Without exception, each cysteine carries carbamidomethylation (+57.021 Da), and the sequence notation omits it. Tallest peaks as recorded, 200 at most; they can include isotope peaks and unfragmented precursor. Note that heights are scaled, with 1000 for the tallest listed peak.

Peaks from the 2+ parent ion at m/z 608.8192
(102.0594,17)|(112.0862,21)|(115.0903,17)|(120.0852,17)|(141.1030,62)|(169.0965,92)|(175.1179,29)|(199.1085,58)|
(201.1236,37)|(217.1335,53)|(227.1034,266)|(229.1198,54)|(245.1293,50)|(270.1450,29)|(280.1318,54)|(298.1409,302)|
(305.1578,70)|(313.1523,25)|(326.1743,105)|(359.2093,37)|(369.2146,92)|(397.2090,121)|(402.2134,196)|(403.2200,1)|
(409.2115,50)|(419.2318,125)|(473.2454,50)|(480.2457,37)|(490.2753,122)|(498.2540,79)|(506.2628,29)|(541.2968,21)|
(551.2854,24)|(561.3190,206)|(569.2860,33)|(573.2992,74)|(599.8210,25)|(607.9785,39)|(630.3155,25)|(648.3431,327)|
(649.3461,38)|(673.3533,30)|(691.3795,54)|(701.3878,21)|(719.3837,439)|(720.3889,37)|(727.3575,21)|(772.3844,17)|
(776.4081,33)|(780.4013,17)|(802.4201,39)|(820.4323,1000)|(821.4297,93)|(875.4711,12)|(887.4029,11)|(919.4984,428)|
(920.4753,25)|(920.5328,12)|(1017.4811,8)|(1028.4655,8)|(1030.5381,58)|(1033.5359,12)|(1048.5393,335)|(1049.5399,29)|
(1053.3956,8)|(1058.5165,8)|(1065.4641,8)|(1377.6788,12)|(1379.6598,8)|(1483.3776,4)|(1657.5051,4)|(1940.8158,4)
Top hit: PAEVQNFVQGK
Posterior probability: 0.35
Close rivals: nothing close
Precursor neutral mass: 1215.624 Da
Peak assignments: 141.10 -> a2 | 169.10 -> b2 | 201.12 -> internal EV-CO | 229.12 -> internal EV | 270.15 -> a3 | 280.13 -> b3-H2O | 298.14 -> b3 | 369.21 -> a4 | 397.21 -> b4 | 551.29 -> y10-H2O(2+) | 599.82 -> p-H2O(2+) | 820.43 -> y7 | 821.43 -> y7+i | 919.50 -> y8 | 1030.54 -> y9-H2O | 1048.54 -> y9 | 1049.54 -> y9+i

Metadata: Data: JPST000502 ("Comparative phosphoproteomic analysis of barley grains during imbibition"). Conditions of this sample: organism: Hordeum vulgare; strain: Golden Promise; material: embryo; extract: phosphopeptide enrichment (HAMMOC, titania). Digest: trypsin. Mass spectrometer: TripleTOF 5600.